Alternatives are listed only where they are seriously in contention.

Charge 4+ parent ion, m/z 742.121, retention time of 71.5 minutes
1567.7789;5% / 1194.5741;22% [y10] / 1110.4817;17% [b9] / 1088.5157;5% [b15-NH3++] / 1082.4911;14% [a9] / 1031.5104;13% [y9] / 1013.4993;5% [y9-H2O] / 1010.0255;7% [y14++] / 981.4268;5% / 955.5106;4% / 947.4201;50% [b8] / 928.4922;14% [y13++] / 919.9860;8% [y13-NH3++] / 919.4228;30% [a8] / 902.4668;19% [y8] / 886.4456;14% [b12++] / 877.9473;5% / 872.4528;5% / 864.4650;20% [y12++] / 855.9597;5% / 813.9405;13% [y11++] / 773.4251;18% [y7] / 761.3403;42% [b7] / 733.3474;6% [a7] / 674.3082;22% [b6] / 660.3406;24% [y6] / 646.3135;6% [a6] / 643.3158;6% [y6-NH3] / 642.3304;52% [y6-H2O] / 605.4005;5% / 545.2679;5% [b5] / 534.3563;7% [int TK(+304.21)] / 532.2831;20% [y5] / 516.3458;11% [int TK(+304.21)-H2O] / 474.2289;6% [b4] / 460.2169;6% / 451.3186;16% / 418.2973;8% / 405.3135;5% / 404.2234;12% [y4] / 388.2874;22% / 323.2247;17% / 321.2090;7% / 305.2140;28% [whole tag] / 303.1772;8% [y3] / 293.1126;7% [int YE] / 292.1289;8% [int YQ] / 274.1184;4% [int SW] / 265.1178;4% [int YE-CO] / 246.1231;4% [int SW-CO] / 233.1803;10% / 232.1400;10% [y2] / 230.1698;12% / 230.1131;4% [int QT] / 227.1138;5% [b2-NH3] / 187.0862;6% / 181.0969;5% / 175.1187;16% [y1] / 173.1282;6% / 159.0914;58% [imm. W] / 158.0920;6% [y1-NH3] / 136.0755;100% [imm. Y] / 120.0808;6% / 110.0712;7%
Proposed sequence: SRTEAESWYQTK(+304.21)YEELQQTAGR (0.99)
Mods: a TMTpro tag on K12
Calculated mass: 2964.4538 Da
Intensity explained: 82%
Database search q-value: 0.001
Protein match: Keratin, type II cytoskeletal 5 (KRT5, P13647)
Species: Homo sapiens

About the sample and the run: Taxonomy: Homo sapiens. Cleaved with trypsin. Precursors were fragmented using HCD; instrument: Orbitrap Exploris 480.